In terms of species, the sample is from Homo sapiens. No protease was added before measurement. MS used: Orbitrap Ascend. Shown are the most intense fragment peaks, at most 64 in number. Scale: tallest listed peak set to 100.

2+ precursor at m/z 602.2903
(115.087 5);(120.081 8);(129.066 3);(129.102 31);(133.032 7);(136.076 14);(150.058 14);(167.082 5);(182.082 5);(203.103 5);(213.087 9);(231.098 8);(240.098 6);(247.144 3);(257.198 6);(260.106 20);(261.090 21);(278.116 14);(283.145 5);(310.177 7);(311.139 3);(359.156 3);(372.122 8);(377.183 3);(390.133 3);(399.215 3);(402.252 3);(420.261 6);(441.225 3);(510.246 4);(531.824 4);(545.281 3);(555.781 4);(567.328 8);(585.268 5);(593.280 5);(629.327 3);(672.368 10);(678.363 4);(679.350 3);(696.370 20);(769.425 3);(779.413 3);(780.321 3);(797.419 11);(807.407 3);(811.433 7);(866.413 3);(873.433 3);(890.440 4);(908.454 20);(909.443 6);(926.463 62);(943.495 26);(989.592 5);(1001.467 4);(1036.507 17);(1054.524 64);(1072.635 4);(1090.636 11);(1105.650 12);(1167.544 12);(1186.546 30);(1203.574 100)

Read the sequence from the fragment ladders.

With m/z 602.2903 and charge 2+, the precursor has a neutral mass of 1202.566 Da.

b series, N-terminal residue first, counted from a proton (1.007):
b2 257.198: +256.191 = possibly K + K
b3 420.261: +163.063 = Y
b4 567.328: +147.067 = F
b5 696.370: +129.042 = E
b6 797.419: +101.049 = T
b7 926.463: +129.044 = E
b8 1054.524: +128.061 = Q
Interval from the last b ion to the full peptide (MH+ less H2O): 131.04 = M

Result: [gap 256.191]YFETEQM, incomplete where a mass is shown.

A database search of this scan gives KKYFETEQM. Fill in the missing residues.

256.191 = KK (calculated 256.190)
Total: 1202.564 Da calculated, 1202.566 Da from the precursor.

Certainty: 0.99
Annotation: precursor = 1203.57; b8 = 1054.52; b7 = 926.46; y2-NH3 = 261.09; y2-H2O = 260.11; b5 = 696.37; b7-H2O = 908.45; b8-H2O = 1036.51; Imm-Y = 136.08; y1 = 150.06; y2 = 278.12; b6 = 797.42; internal ET-H2O = 213.09; Imm-F = 120.08; b4 = 567.33; internal ET = 231.10; b2 = 257.20; b3 = 420.26; b7-NH3 = 909.44; internal ET-CO = 203.10; internal YF-CO = 283.15; precursor-H2O++ = 593.28; b5-H2O = 678.36; b3-H2O = 402.25; b5-NH3 = 679.35; b6-H2O = 779.41; internal YF = 311.14; internal TEQ = 359.16; b6++ = 399.22; y3-NH3 = 390.13; a6 = 769.43